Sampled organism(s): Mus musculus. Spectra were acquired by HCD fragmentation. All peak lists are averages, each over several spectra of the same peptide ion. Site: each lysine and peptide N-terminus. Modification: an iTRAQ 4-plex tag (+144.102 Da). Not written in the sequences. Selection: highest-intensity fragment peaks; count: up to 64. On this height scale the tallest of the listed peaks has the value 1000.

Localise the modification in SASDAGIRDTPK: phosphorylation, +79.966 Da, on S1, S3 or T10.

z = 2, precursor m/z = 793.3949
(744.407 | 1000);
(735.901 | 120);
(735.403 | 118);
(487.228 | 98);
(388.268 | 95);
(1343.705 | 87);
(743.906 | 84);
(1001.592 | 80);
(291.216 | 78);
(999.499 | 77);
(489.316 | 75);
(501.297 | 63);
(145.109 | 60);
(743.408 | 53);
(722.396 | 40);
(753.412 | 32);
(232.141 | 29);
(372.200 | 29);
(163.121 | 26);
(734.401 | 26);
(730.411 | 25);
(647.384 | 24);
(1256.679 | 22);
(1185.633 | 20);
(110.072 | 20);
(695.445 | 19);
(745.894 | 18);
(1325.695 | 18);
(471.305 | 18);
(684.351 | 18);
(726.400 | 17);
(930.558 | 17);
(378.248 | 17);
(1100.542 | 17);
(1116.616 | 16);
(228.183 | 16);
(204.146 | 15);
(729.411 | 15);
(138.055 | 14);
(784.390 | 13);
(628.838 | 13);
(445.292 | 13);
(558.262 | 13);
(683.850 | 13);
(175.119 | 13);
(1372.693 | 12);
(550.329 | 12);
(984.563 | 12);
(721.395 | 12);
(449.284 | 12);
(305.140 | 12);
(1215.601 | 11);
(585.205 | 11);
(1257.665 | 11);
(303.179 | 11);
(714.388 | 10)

The modification is placed on S3, which gives SAS(ph)DAGIRDTPK. Looking at b1 at 232.141 and b2 at 303.179, the match is with S3, not with S1. Ion(s) y3 at 489.316, y8 2+ at 501.297 and y8 at 1001.592: match for S3, no match for T10.

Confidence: 0.99
Peaks accounted for: 291.22 y1 +K, 388.27 y2 +P, 489.32 y3 +T, 930.56 y7, 1001.59 y8 +A, 501.30 y8 2+, 1116.62 y9 +D, 232.14 b1 +S, 303.18 b2 +A, 585.21 b4 +S(ph)D, 471.31 y3-H2O, 984.56 y8-NH3, 1185.63 y10-H3PO4, 1256.68 y11-H3PO4, 628.84 y11-H3PO4 2+, 372.20 b3-H3PO4, 487.23 b4-H3PO4, 558.26 b5-H3PO4, 999.50 b9-H3PO4, 1100.54 b10-H3PO4, 204.15 a1, 744.41 precursor-H3PO4 2+, 784.39 precursor-H2O 2+, 145.11 intact tag, 1257.67 y11-H3PO4 M+1